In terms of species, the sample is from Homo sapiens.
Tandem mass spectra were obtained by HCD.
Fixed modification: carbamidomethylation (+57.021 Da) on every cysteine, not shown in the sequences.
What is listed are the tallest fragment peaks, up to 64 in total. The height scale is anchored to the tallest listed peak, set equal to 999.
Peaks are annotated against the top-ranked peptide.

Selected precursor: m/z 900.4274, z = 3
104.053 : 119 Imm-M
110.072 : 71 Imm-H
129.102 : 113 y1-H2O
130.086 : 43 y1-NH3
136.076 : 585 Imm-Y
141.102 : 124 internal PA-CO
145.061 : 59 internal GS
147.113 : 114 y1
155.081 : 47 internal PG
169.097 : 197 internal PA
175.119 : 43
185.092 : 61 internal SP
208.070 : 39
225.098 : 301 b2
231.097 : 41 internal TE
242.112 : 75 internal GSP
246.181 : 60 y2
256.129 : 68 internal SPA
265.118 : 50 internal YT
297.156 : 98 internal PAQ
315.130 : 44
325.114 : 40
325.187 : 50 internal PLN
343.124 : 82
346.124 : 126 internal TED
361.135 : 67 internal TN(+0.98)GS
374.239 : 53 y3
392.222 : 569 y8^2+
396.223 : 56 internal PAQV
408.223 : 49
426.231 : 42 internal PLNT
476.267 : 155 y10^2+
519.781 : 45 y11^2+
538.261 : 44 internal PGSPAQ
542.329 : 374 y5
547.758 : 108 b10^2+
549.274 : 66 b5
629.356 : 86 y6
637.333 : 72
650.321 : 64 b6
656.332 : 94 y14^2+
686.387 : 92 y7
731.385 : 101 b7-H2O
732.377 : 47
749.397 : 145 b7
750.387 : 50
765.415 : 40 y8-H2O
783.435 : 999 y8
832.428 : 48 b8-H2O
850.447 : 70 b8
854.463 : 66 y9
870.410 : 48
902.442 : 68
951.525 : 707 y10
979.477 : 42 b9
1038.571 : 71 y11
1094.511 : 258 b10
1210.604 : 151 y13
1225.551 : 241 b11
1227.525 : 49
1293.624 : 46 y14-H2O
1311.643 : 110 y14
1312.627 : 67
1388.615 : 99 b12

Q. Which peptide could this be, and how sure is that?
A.
1) SHPLNTVTEDMYTN(+0.98)GSPAPGSPAQVK - secure

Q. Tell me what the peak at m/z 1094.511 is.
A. For m/z 1094.511, the assignment is b10: the first 10 residues (SHPLNTVTED), charge 1+.

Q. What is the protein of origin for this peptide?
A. 55 kDa erythrocyte membrane protein (MPP1, Q00013), residues 37 to 62.

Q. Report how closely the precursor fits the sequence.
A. Computed m/z 900.4254, giving +2.2 ppm error.